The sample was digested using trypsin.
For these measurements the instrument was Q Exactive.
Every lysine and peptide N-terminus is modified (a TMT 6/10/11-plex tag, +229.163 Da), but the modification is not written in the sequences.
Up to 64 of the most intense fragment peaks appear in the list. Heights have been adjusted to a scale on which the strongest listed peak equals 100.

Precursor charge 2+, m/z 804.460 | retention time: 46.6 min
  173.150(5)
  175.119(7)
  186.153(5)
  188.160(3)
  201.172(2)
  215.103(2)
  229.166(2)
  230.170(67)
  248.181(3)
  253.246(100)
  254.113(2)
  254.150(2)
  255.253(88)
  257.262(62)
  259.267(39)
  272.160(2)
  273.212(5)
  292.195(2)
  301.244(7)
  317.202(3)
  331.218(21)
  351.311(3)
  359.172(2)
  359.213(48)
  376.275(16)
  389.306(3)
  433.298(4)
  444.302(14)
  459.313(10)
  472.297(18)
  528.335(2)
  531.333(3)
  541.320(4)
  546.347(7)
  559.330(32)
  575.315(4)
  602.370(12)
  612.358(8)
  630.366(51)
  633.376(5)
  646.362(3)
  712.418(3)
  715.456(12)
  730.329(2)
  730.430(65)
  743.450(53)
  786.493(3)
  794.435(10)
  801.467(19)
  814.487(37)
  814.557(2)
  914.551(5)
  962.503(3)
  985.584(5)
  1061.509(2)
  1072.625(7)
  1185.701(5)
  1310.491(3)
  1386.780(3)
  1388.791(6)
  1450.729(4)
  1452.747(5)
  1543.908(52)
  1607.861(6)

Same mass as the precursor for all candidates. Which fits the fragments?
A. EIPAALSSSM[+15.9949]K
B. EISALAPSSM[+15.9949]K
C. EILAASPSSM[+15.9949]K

Answer B: EISALAPSSM[+15.9949]K. Matched fragment ions of the b and y series: 3 for A, 8 for B and 5 for C.

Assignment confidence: secure
Identified fragments: y1 (376.275) | y5 (794.435) | b1 (359.213) | b2 (472.297) | b3 (559.330) | b4 (630.366) | b5 (743.450) | b6 (814.487) | y2-CH4SO (459.313) | y3-CH4SO (546.347) | y4-CH4SO (633.376) | y5-CH4SO (730.430) | y6-CH4SO (801.467) | y7-CH4SO (914.551) | y8-CH4SO (985.584) | y9-CH4SO (1072.625) | y10-CH4SO (1185.701) | b3-H2O (541.320) | b4-H2O (612.358) | a1 (331.218) | a2 (444.302) | a3 (531.333) | a4 (602.370) | a5 (715.456) | a6 (786.493) | int(ISA-H2O) (254.150) | int(ISA) (272.160) | cleaved tag (230.170)